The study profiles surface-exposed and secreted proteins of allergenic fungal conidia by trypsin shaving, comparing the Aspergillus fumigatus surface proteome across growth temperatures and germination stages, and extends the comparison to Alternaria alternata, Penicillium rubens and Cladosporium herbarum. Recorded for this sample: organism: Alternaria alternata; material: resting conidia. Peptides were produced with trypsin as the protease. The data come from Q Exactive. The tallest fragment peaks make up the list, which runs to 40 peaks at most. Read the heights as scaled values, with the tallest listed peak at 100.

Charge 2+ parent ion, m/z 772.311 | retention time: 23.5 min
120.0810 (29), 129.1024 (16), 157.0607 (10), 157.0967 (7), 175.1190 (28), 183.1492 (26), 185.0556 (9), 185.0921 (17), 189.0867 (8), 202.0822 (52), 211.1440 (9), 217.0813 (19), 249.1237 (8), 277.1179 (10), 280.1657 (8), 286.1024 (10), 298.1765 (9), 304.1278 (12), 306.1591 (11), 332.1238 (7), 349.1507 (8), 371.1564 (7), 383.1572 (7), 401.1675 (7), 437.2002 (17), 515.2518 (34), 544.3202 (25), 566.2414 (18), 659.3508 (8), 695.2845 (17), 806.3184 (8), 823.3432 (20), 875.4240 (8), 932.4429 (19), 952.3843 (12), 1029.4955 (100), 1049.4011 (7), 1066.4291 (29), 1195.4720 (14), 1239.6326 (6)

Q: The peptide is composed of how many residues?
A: Residues: 12.

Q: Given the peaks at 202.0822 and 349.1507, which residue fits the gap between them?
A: For a gap of 147.0685, the match is phenylalanine (F), with residue mass 147.0684.

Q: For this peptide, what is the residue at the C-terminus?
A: That is arginine (R).

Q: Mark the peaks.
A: {"b2": 202.0822, "imm(F)": 120.0810, "y8": 1066.4291, "y1": 175.1190, "y6": 823.3432, "y4": 566.2414, "y5": 695.2845, "y3": 437.2002, "y9": 1195.4720, "y7": 952.3843, "y2": 306.1591, "FE internal": 277.1179, "b2-NH3": 185.0556, "b3": 349.1507, "FE-CO internal": 249.1237, "y6-NH3": 806.3184, "b3-NH3": 332.1238, "y8-NH3": 1049.4011}

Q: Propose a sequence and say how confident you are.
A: SNFENEQEEMMR
Conf.: near certain

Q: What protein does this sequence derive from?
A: VWFA domain-containing protein (AA0117_g3831, A0A4V1WSI2, Alternaria alternata), residues 485 to 496; number of other genes with the same peptide: 1.